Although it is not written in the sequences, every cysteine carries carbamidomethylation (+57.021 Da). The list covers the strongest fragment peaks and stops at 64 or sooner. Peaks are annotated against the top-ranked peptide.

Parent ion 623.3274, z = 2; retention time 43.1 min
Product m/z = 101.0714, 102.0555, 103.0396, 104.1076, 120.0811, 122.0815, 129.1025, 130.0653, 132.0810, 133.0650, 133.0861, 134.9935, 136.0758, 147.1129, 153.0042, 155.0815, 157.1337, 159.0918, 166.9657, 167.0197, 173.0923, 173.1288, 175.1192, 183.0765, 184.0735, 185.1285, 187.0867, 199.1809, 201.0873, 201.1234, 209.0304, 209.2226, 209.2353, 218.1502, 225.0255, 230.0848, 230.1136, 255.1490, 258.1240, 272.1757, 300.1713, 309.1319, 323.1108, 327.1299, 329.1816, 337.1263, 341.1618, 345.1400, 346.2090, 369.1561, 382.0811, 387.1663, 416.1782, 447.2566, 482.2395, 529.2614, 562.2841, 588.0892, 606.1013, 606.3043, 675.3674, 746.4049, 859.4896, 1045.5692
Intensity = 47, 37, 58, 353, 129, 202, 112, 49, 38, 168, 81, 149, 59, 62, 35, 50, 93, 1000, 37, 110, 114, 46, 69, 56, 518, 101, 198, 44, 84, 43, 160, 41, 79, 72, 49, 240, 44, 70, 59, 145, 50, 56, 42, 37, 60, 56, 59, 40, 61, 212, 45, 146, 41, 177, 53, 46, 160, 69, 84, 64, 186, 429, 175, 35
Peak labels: 159.0918: immonium W | 746.4049: y7 | 369.1561: b3-H2O | 675.3674: y6 | 447.2566: y4 | 859.4896: y8 | 562.2841: y5 | 387.1663: b3 | 272.1757: internal WL-CO | 173.0923: a2 | 129.1025: y1-H2O | 185.1285: internal LA | 157.1337: internal LA-CO | 201.0873: b2 | 218.1502: y2 | 147.1129: y1 | 346.2090: y3 | 329.1816: y3-NH3 | 258.1240: internal AW | 183.0765: b2-H2O | 482.2395: b4-H2O | 300.1713: internal WL | 101.0714: immonium Q | 230.1136: internal TQ | 201.1234: y2-NH3 | 416.1782: internal DTQA | 345.1400: internal DTQ | 327.1299: internal DTQ-H2O | 102.0555: a1 | 1045.5692: y9
Rank 1: EAWLAIDTQAK
Conf.: very high
Lower-ranked matches: none close
Modifications: none | Chemical formula: C56H88N14O18 | Precursor error: +0.1 ppm | Intensity explained: 53% | Bond coverage: 9 of 10 | Organism: Macrostomum lignano | Residues the ladder does not order: E1-A2

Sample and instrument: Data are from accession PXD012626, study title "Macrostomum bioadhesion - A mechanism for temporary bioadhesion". This sample is of Macrostomum lignano origin. The protein sample was treated with trypsin for digestion. Instrument = Q Exactive; fragmentation = HCD.